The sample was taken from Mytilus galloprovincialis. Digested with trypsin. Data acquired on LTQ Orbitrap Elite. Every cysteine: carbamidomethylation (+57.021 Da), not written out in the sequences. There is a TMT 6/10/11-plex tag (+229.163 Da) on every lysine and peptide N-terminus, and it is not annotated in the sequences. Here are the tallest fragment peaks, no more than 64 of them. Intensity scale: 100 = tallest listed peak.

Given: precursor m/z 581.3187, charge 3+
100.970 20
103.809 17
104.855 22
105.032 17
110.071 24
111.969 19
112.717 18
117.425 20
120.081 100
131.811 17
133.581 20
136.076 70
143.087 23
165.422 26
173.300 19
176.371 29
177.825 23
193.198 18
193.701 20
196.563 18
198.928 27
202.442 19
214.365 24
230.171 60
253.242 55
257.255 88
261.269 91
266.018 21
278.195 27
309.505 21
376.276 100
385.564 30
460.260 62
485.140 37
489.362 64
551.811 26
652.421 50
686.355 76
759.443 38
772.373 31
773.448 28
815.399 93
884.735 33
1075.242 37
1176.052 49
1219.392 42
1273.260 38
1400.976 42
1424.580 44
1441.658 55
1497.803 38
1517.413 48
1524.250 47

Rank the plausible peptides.
* ETPEEFQYIK (0.99)

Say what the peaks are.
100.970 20 none
103.809 17 none
104.855 22 none
105.032 17 none
110.071 24 none
111.969 19 none
112.717 18 none
117.425 20 none
120.081 100 imm F
131.811 17 none
133.581 20 none
136.076 70 imm Y
143.087 23 none
165.422 26 none
173.300 19 none
176.371 29 none
177.825 23 none
193.198 18 none
193.701 20 none
196.563 18 none
198.928 27 none
202.442 19 none
214.365 24 none
230.171 60 cleaved tag
253.242 55 none
257.255 88 none
261.269 91 none
266.018 21 none
278.195 27 none
309.505 21 none
376.276 100 y1
385.564 30 none
460.260 62 b2
485.140 37 none
489.362 64 y2
551.811 26 none
652.421 50 y3
686.355 76 b4
759.443 38 none
772.373 31 none
773.448 28 none
815.399 93 b5
884.735 33 none
1075.242 37 none
1176.052 49 none
1219.392 42 none
1273.260 38 none
1400.976 42 none
1424.580 44 none
1441.658 55 none
1497.803 38 none
1517.413 48 none
1524.250 47 none

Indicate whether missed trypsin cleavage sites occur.
None present.

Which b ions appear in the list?
b2, b4 and b5.

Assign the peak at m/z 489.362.
The identity of the m/z 489.362 peak is y2: the last 2 residues (IK), charge 1+.

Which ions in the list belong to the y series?
y1, y2 and y3.